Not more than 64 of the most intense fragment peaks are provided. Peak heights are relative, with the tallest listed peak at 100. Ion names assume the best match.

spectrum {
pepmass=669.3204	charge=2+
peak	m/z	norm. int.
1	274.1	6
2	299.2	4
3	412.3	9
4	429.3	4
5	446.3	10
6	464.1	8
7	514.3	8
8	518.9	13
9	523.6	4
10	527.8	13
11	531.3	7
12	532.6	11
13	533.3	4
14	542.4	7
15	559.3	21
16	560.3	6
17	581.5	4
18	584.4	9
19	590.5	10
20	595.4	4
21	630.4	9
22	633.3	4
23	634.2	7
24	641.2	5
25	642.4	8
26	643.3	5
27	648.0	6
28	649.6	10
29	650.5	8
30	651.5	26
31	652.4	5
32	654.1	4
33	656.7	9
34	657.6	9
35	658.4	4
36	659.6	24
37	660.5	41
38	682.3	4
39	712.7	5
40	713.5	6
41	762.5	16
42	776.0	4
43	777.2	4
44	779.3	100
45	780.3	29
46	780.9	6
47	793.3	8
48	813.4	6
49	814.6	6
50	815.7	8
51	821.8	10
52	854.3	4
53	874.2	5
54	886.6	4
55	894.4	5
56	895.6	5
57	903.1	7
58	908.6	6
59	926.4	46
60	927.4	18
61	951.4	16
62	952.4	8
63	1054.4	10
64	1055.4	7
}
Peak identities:
* 412.3 = b4
* 464.1 = y3
* 518.9 = y8-H2O(2+)
* 527.8 = y8(2+)
* 531.3 = a5
* 542.4 = b5-NH3
* 559.3 = b5
* 560.3 = b5 13C
* 584.4 = y9(2+)
* 660.5 = p-H2O(2+)
* 682.3 = y5
* 779.3 = y6
* 780.3 = y6 13C
* 926.4 = y7
* 927.4 = y7 13C
* 1054.4 = y8
* 1055.4 = y8 13C
Rank 1: IGIQFPSMC[+57.0215]ER, almost certain, 99%
Elemental formula: C57H92N16O17S2 | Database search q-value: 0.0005 | Measured neutral mass: 1336.626 Da

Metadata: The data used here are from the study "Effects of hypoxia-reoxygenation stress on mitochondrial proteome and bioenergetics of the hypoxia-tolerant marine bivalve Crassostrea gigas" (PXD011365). Organism: Magallana gigas. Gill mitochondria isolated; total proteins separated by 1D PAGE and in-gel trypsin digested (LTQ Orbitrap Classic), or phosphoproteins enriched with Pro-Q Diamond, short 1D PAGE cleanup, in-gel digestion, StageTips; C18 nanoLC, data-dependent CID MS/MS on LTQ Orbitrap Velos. Experimental condition: material: gill mitochondria; extract: phosphoprotein-enriched mitochondrial proteins. Enzyme used for proteolysis: trypsin. Low-resolution MS/MS; allow 0.5 m/z on fragment masses.